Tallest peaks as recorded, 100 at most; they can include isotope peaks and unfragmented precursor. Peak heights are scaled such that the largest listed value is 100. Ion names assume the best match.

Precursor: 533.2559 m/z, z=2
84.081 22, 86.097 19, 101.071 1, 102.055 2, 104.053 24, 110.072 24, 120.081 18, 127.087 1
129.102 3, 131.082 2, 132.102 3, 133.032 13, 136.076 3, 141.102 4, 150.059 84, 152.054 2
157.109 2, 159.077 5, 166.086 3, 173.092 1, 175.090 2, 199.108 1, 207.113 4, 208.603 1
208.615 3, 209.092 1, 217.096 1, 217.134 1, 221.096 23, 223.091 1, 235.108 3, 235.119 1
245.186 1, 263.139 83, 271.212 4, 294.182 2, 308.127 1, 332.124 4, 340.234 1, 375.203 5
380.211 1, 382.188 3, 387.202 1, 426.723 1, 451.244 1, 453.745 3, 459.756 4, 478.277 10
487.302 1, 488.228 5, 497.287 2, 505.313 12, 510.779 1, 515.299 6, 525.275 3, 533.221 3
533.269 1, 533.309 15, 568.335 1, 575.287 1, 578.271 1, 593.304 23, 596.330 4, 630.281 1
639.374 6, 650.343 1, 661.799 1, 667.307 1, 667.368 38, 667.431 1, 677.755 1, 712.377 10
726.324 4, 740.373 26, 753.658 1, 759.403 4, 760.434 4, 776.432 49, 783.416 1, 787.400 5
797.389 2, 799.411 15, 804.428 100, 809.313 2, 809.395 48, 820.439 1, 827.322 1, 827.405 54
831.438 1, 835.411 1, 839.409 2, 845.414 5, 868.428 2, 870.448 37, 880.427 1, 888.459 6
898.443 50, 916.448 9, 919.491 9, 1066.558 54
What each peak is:
86.097	immonium L/I
102.055	a1
104.053	immonium M
120.081	immonium F
150.059	y1
199.108	a2
209.092	b2-H2O
221.096	y2
308.127	y3
478.277	b4-H2O
593.304	b5-H2O
726.324	y6
740.373	b6-H2O
827.405	b7-H2O
839.409	y7
845.414	b7
888.459	a8
898.443	b8-H2O
916.448	b8
Putative peptide: EPLRDFSAM
Probability: 0.99
Other possibilities: none close
PTMs: none | Calculated mass: 1064.4961 Da | Precursor error: +1.1 ppm | Intensity explained: 35% | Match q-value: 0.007 | Protein: Histone RNA hairpin-binding protein (SLBP, Q14493) | Residues: 261-269 | Taxon: Homo sapiens

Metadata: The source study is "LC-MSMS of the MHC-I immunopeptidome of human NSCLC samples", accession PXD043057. Species: Homo sapiens. Recorded for this sample: material: lung tumor tissue; clinical group: non-small cell lung carcinoma; extract: MHC class I immunoprecipitation (W6/32), eluted peptides. Take into account that no protease digestion was applied to these peptides. The spectra were recorded on orbitrap.